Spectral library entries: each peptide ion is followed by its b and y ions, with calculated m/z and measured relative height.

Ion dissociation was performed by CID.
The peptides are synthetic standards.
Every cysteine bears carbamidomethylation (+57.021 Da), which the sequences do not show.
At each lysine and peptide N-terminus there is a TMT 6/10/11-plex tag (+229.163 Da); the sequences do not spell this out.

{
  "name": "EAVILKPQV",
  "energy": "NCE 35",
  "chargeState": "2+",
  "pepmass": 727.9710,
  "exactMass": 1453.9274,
  "mz_values": [343.20,359.21,430.25,529.32,556.88,605.40,642.40,669.43,700.46,755.49,813.54,926.62,1025.69,1096.73,1112.74],
  "intensity_values": [0.08,0.12,0.18,0.30,1.00,0.02,0.27,0.20,0.22,0.18,0.22,0.23,0.09,0.11,0.22],
  "label": ["y(3)","b(1)","b(2)","b(3)","b(6)^2","b(7)^2","b(4)","b(8)^2","y(4)","b(5)","y(5)","y(6)","y(7)","y(8)","b(6)"]
}

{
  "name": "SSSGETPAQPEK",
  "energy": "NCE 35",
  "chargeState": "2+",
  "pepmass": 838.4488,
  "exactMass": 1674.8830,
  "mz_values": [317.20,376.28,404.23,491.27,505.32,548.29,602.37,677.33,730.43,778.38,801.47,898.52,946.47,999.57,1074.53,1128.61,1171.58,1185.63,1272.66,1300.62,1359.70],
  "intensity_values": [0.04,0.28,0.03,0.08,0.07,0.07,1.00,0.37,0.07,0.59,0.03,0.58,0.12,0.21,0.70,0.04,0.02,0.08,0.06,0.17,0.04],
  "label": ["b(1)","y(1)","b(2)","b(3)","y(2)","b(4)","y(3)","b(5)","y(4)","b(6)","y(5)","y(6)","b(8)","y(7)","b(9)","y(8)","b(10)","y(9)","y(10)","b(11)","y(11)"]
}

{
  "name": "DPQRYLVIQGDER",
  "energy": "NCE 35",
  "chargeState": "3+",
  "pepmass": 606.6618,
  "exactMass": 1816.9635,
  "mz_values": [175.12,304.16,345.20,501.78,551.32,671.89,717.35,737.39,757.91,816.42,822.43,1092.57],
  "intensity_values": [0.01,0.25,0.19,0.01,0.04,0.03,0.02,0.45,1.00,0.01,0.05,0.01],
  "label": ["y(1)","y(2)","b(1)","b(6)^2","b(7)^2","b(9)^2","y(6)","y(12)^2","b(11)^2","y(7)","b(12)^2","y(9)"]
}

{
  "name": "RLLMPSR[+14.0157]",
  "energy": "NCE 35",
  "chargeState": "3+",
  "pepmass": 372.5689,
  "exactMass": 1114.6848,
  "mz_values": [187.11,189.13,193.64,250.18,252.63,276.17,306.72,309.18,365.72,386.27,420.77,464.29,499.36,504.26,612.44,617.34,730.43,743.48],
  "intensity_values": [0.33,1.00,0.66,0.30,0.05,0.22,0.58,0.01,0.03,0.07,0.14,0.99,0.03,0.47,0.06,0.15,0.08,0.06],
  "label": ["y(3)^2","y(1)","b(1)^2","b(2)^2","y(4)^2","y(2)","b(3)^2","y(5)^2","y(6)^2","b(1)","b(5)^2","b(6)^2","b(2)","y(4)","b(3)","y(5)","y(6)","b(4)"]
}

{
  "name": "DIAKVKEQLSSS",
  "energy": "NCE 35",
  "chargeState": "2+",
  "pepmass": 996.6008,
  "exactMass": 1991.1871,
  "mz_values": [345.20,458.28,504.28,529.32,650.30,671.95,732.45,736.48,767.96,800.51,824.51,857.05,886.58,900.56,944.08,985.64,1007.56,1106.63,1342.90,1463.88,1471.95,1534.92,1648.00],
  "intensity_values": [0.10,0.07,0.01,0.06,0.02,0.23,0.06,0.27,0.08,0.86,1.00,0.63,0.35,0.38,0.37,0.09,0.12,0.13,0.03,0.05,0.01,0.08,0.07],
  "label": ["b(1)","b(2)","y(7)^2","b(3)","y(6)","b(6)^2","y(9)^2","b(7)^2","y(10)^2","b(8)^2","y(11)^2","b(9)^2","b(4)","b(10)^2","b(11)^2","b(5)","y(7)","y(8)","b(6)","y(9)","b(7)","y(10)","y(11)"]
}

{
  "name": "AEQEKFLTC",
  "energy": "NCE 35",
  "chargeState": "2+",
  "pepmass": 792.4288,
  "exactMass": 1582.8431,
  "mz_values": [280.10,301.21,430.25,513.78,522.81,540.25,558.31,596.34,642.33,652.88,687.35,703.41,897.51,1026.55,1044.61,1154.61,1191.68,1283.65,1304.76],
  "intensity_values": [0.02,0.04,0.15,0.02,0.22,0.02,0.09,0.65,0.01,1.00,0.27,0.86,0.19,0.07,0.06,0.12,0.04,0.07,0.04],
  "label": ["y(2)","b(1)","b(2)","y(6)^2","b(5)^2","y(4)","b(3)","b(6)^2","y(8)^2","b(7)^2","b(4)","b(8)^2","y(5)","y(6)","b(5)","y(7)","b(6)","y(8)","b(7)"]
}

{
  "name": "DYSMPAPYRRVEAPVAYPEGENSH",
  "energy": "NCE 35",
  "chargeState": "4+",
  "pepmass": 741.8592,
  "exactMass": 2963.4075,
  "mz_values": [243.11,345.20,357.15,385.16,489.59,508.26,543.22,565.62,589.30,595.29,621.65,654.67,655.82,678.35,714.68,726.33,732.71,765.06,769.31,827.89,847.93,870.09,883.45,894.42,908.11,931.97,937.12,981.51,1003.41,1017.03,1098.56,1199.53,1270.57,1304.64],
  "intensity_values": [0.01,0.02,0.01,0.02,0.01,0.01,0.04,0.17,0.03,0.02,0.01,0.04,0.06,0.20,0.01,0.05,0.03,0.02,0.10,0.12,0.02,0.46,0.01,0.02,0.68,0.39,1.00,0.01,0.03,0.05,0.06,0.02,0.01,0.01],
  "label": ["y(2)","b(1)","y(3)","y(7)^2","b(10)^3","b(2)","y(5)","b(12)^3","b(13)^3","b(3)","b(14)^3","b(15)^3","b(9)^2","b(16)^3","y(19)^3","b(4)","b(17)^3","b(18)^3","y(7)","y(15)^2","b(12)^2","b(21)^3","b(13)^2","b(6)","b(22)^3","b(14)^2","b(23)^3","b(15)^2","y(9)","b(16)^2","b(17)^2","y(11)","y(12)","b(21)^2"]
}

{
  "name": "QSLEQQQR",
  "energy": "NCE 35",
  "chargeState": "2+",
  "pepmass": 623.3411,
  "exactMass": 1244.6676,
  "mz_values": [175.12,303.18,344.67,358.23,401.21,431.24,444.73,445.26,558.34,559.29,687.39,688.34,801.42,815.45,888.45,943.50,1071.56],
  "intensity_values": [0.02,0.11,0.05,0.25,0.04,0.08,0.05,0.12,0.56,1.00,0.84,0.38,0.12,0.41,0.69,0.13,0.42],
  "label": ["y(1)","y(2)","y(5)^2","b(1)","y(6)^2","y(3)","y(7)^2","b(2)","b(3)","y(4)","b(4)","y(5)","y(6)","b(5)","y(7)","b(6)","b(7)"]
}

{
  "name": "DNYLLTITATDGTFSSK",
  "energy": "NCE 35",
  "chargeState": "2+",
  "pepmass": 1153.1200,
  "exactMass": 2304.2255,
  "mz_values": [345.20,376.28,459.24,463.31,550.34,622.30,697.41,735.39,798.46,848.47,855.48,949.52,970.50,1062.60,1071.55,1142.59,1163.65,1234.69,1243.64,1335.74,1356.72,1450.76,1457.77,1507.78,1570.85,1608.83,1683.94,1755.90,1842.93,1847.00,1929.96,1961.04],
  "intensity_values": [0.04,0.07,0.07,0.07,0.10,0.25,0.07,0.51,0.02,0.65,1.00,0.39,0.18,0.31,0.29,0.24,0.10,0.10,0.89,0.10,0.34,0.67,0.73,0.02,0.30,0.04,0.16,0.03,0.02,0.02,0.04,0.10],
  "label": ["b(1)","y(1)","b(2)","y(2)","y(3)","b(3)","y(4)","b(4)","y(5)","b(5)","y(6)","b(6)","y(7)","b(7)","y(8)","y(9)","b(8)","b(9)","y(10)","b(10)","y(11)","b(11)","y(12)","b(12)","y(13)","b(13)","y(14)","b(14)","b(15)","y(15)","b(16)","y(16)"]
}